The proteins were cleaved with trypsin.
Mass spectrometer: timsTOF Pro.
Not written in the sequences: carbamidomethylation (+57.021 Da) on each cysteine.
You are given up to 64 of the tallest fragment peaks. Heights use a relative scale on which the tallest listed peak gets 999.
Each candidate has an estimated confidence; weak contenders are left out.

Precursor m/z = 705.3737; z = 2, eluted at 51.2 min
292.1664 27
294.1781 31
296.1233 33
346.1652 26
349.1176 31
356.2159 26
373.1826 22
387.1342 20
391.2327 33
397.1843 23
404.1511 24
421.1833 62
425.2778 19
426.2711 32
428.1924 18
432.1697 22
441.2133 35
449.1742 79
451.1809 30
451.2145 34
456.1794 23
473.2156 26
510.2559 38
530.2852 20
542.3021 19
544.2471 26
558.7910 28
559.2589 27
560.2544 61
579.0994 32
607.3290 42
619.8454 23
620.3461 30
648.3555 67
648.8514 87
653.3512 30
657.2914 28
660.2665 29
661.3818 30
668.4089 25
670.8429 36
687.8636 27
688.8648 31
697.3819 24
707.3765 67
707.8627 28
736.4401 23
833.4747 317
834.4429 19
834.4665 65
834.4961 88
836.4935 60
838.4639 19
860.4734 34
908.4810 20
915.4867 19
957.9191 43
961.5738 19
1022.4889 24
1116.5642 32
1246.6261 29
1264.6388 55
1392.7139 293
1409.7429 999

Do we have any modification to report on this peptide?
Nope.

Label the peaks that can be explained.
294.1781 -> y2 | 510.2559 -> y4 | 833.4747 -> y7 | 961.5738 -> y8 | 619.8454 -> y10^2 | 648.3555 -> y11^2 | 449.1742 -> b4 | 1116.5642 -> b10 | 558.7910 -> b10^2 | 559.2589 -> b5-18 | 560.2544 -> b5-17 | 657.2914 -> b6-17 | 1246.6261 -> b11-17 | 421.1833 -> a4 | 1409.7429 -> prec | 356.2159 -> int(LLE) | 620.3461 -> y10^2 iso1 | 648.8514 -> y11^2 iso1

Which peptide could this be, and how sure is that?
* NGNYKPLLESFK, probability 99%

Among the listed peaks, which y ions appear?
y2, y4, y7, y8, y10 and y11.

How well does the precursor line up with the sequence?
The error is -1.6 ppm relative to the theoretical m/z of 705.3748.